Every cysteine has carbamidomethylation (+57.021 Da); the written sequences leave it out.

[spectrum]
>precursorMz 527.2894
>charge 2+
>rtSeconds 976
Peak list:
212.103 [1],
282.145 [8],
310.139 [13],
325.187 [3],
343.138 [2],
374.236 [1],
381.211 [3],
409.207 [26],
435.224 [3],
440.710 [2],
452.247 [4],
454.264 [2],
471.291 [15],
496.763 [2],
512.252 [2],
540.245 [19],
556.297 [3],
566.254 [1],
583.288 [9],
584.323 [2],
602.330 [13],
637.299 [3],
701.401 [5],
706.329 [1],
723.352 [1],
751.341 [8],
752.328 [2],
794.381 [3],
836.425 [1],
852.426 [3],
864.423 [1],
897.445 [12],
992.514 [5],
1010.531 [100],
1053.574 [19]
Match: AIGE(-18.01)VMPNLK
Confidence: fairly high, 85%
Modified residues: dehydration on E4
Calculated monoisotopic mass: 1052.5689 Da
Matched intensity: 26%
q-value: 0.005
Protein's organism: Akkermansia muciniphila
Order not fixed by the main ion series: A1-I2, G3-E4, L9-K10
Annotated peaks: 374.236 = y3; 435.224 = y8++; 452.247 = b5; 454.264 = y4-NH3; 471.291 = y4; 583.288 = b6; 602.330 = y5; 701.401 = y6; 794.381 = b8; 852.426 = y8-NH3; 1053.574 = prec

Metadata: The biological source of the sample is Akkermansia muciniphila ATCC BAA-835. Sample details: strain: ATCC BAA-835; treatment: monoculture; medium: BHI base medium; material: cell pellet; time: 24 h. The protease used was trypsin. Measurements were performed with timsTOF Pro as the instrument.